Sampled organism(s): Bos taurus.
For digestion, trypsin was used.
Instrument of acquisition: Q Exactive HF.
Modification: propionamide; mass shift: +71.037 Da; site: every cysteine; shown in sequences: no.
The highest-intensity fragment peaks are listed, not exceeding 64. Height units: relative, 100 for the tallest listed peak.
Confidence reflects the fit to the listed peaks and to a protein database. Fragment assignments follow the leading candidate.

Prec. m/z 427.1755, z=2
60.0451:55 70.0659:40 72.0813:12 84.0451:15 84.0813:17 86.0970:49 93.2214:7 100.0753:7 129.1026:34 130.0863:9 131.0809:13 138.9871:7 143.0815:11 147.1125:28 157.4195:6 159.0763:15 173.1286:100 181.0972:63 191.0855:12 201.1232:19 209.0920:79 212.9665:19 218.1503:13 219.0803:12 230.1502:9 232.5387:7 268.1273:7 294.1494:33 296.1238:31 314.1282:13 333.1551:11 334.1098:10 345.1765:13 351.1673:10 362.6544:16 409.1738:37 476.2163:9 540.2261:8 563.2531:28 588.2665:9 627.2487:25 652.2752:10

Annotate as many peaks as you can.
147.1125 = y1 | 294.1494 = y2 | 409.1738 = y3 | 627.2487 = y5 | 314.1282 = y5^2 | 362.6544 = y6^2 | 129.1026 = y1-18 | 130.0863 = y1-17 | 230.1502 = y2-64 | 345.1765 = y3-64 | 476.2163 = y4-64 | 563.2531 = y5-64 | 209.0920 = b2-18 | 296.1238 = b3-18 | 334.1098 = int. SMD | 60.0451 = imm(S) | 70.0659 = imm(P) | 84.0451 = imm(E-18) | 84.0813 = imm(K-17)

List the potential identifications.
EPSMDM(+15.99)K
Estimated confidence: 99%

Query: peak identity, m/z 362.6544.
The signal at m/z 362.6544 corresponds to y6^2, namely the last 6 residues (PSMDMK), charge 2+.

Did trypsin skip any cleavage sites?
Missed sites: 0.